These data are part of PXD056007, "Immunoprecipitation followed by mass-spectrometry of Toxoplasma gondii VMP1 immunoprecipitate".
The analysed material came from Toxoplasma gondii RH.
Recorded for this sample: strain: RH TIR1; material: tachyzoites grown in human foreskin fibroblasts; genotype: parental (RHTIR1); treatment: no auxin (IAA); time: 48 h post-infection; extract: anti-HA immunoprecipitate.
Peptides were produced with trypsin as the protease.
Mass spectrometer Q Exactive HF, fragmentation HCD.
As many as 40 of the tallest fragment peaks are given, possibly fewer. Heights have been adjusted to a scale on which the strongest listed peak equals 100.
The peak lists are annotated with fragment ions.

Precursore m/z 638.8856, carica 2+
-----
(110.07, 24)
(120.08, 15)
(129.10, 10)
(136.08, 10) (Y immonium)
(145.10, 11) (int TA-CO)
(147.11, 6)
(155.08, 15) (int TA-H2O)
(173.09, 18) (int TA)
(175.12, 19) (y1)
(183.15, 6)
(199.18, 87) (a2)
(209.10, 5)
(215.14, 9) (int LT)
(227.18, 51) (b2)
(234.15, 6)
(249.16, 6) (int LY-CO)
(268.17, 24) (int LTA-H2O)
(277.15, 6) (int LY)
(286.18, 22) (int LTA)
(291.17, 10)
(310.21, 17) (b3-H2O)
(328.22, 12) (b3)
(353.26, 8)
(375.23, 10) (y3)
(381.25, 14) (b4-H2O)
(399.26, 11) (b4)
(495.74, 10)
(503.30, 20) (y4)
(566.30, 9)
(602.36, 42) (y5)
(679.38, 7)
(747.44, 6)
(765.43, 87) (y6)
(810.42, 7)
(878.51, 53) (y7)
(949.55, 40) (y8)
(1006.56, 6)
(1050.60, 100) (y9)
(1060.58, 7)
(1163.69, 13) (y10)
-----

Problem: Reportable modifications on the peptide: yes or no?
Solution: No, there is none to report.

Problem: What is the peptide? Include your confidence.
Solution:
1) ILTALYVQSLR	99%

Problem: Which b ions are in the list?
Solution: b2, b3 and b4.